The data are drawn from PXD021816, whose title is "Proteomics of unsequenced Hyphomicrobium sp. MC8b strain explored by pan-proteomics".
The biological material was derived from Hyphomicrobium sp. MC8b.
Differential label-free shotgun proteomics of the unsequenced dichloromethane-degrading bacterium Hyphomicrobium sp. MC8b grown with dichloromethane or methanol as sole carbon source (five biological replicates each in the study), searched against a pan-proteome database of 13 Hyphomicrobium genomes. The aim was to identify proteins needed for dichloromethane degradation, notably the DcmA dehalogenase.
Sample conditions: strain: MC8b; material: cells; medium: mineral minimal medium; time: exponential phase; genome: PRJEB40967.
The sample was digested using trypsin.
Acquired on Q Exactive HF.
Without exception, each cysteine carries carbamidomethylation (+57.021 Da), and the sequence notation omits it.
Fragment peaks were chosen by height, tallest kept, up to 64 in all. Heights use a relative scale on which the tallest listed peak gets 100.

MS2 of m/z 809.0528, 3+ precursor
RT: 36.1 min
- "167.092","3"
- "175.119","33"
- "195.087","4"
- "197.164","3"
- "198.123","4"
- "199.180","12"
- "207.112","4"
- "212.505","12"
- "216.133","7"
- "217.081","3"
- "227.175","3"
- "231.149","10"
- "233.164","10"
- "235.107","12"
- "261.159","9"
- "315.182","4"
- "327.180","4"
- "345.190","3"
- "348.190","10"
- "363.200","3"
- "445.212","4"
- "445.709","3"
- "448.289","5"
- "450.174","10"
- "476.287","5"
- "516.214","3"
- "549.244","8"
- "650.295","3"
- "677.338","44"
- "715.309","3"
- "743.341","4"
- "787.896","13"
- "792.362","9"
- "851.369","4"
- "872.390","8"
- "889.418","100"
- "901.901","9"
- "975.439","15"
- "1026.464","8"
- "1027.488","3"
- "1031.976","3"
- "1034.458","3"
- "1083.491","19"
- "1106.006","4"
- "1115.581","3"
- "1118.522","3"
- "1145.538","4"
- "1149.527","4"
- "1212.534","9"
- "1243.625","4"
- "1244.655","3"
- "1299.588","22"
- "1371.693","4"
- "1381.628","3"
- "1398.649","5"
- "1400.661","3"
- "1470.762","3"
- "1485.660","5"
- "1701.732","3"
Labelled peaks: 889.42 = y7; 677.34 = y5; 175.12 = y1; 1299.59 = y11; 1083.49 = y9; 975.44 = y17²⁺; 235.11 = int. SF; 348.19 = int. SFL; 233.16 = int. FL-CO; 450.17 = y3; 1212.53 = y10; 261.16 = int. FL; 792.36 = y6; 901.90 = y16²⁺; 872.39 = y7-NH3; 1026.46 = y8; 549.24 = y4; 216.13 = b2; 1485.66 = y13; 1398.65 = y12; 448.29 = a4; 476.29 = b4; 195.09 = int. GH; 445.21 = y7²⁺; 198.12 = b2-H2O; 743.34 = y13²⁺; 851.37 = y15²⁺; 207.11 = int. SF-CO; 1381.63 = y12-NH3; 650.30 = y11²⁺; 167.09 = int. GH-CO; 1031.98 = y18²⁺; 363.20 = b3; 217.08 = y3-NH3²⁺; 1701.73 = y15; 715.31 = int. PDKVCD; 345.19 = b3-H2O
Leading candidate: KSFLFTSESVSEGHPDKVCDR
How sure: confident, 99%
Modified residues: only the fixed ones | Error: -0.6 ppm | Backbone bonds with an ion: 17 of 20 | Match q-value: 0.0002 | Measured neutral mass: 2424.137 Da | Order not fixed by the main ion series: K1-S2, S7-E8, C19-D20